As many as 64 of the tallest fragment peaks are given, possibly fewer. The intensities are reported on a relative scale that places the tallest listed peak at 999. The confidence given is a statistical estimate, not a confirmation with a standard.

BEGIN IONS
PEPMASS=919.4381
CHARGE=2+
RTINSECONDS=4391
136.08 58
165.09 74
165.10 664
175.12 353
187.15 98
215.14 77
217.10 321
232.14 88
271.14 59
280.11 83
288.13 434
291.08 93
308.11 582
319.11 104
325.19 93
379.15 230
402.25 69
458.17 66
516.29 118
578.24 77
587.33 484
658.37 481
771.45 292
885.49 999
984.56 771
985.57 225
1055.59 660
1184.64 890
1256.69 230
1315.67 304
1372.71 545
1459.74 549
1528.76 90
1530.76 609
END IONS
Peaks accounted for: 175.12 (y1), 402.25 (y3), 516.29 (y4), 587.33 (y5), 658.37 (y6), 771.45 (y7), 885.49 (y8), 984.56 (y9), 1055.59 (y10), 1184.64 (y11), 1315.67 (y12), 1372.71 (y13), 1459.74 (y14), 1530.76 (y15), 308.11 (b2), 379.15 (b3), 280.11 (a2), 319.11 (int(C(+57.02)AS))
Proposed peptides:
1. FC(+57.02)ASGMEAVNLAANQVR (prob. 0.99)
Modifications: carbamidomethylation on C2
Chemical formula: C76H124N24O25S2
Theoretical neutral mass: 1836.8611 Da
Matched intensity: 75%
Cleavages seen: 14 of 16
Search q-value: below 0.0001
From protein: Acetyl-CoA acetyltransferase (Pden_2870, A1B610)
Location: 90-106
Neutral mass: 1836.862 Da
Residues whose order the peaks leave open: F1-C2, Q15-V16

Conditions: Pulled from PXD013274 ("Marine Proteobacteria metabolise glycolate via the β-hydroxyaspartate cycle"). The sample under study is from Paracoccus denitrificans PD1222. Sample details: strain: PD1222; material: cells; time: mid-exponential phase; extract: SDS lysate, tryptic peptides (SP3). The protease here was trypsin. Source instrument: Q Exactive.